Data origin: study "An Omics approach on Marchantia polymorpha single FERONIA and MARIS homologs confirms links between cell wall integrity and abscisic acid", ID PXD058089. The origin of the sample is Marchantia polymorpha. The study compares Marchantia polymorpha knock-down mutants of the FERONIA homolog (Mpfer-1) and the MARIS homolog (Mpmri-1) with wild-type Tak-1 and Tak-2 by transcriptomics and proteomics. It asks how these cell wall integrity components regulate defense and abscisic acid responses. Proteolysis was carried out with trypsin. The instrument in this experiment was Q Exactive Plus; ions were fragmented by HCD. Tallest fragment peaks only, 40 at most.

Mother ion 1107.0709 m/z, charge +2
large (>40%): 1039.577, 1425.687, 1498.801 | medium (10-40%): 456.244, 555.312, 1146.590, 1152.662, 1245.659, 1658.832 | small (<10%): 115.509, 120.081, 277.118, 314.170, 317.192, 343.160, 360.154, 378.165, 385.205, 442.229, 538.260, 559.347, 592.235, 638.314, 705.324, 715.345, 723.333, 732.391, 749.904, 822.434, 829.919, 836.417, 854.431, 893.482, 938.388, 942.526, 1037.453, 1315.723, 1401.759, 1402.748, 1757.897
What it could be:
1) AAIEAVC[Carbamidomethyl]PGVVSC[Carbamidomethyl]ADIVAIAAR	0.90
Modifications: carbamidomethylation on C7 and carbamidomethylation on C13; Chemical formula: C94H161N27O30S2; Monoisotopic mass: 2212.1344 Da; Share of listed intensity explained: 37%; Cleavages seen: 8 of 21; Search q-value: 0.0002; Source protein: Peroxidase (AXG93_4510s1230, A0A176WDZ9); Protein positions: 117-138; Measured neutral mass: 2212.127 Da
Ion assignments: y15 (1498.801), y16 (1658.832), y12 (1245.659), b5 (456.244), y11 (1146.590), b6 (555.312), y16(2+) (829.919), y15(2+) (749.904), b7 (715.345), y17 (1757.897), y3 (317.192), b4 (385.205), internal AIE (314.170), y14 (1401.759)